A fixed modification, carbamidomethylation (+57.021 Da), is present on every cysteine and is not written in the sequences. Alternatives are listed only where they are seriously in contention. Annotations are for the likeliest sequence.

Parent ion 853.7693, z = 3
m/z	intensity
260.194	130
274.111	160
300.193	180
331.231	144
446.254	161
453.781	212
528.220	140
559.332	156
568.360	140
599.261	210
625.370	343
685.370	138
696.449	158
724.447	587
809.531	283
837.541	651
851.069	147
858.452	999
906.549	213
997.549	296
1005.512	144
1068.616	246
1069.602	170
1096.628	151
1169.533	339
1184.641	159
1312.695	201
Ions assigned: 260.194 y(2), 331.231 y(3), 446.254 y(4), 559.332 y(5), 858.452 y(8), 1005.512 y(9), 568.360 b(5), 625.370 b(6), 724.447 b(7), 837.541 b(8), 997.549 b(9), 1096.628 b(10), 1312.695 b(12), 685.370 b(13) 2+, 696.449 a(7), 809.531 a(8), 599.261 internal PSDLDA
Best hit: RLVAQGVICVSEGANM[Oxidation]PSDLDAIK
Match probability: 99%
Elemental formula: C107H183N31O37S2; Theoretical neutral mass: 2558.2833 Da; Error: +1.1 ppm; Protein match: Glutamate dehydrogenase (gdhA, A0A0H2UQJ7); Position in protein: 334-357; Species: Streptococcus pneumoniae; Residues the ladder does not order: R1-Q5, S11-E12, A14-N15, P17-D19, I23-K24

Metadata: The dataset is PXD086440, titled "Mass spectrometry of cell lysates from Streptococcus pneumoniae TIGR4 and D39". Species listed for the study: Streptococcus pneumoniae TIGR4 and Streptococcus pneumoniae D39. Cleavage enzyme: trypsin. Instrument of acquisition: Q Exactive HF.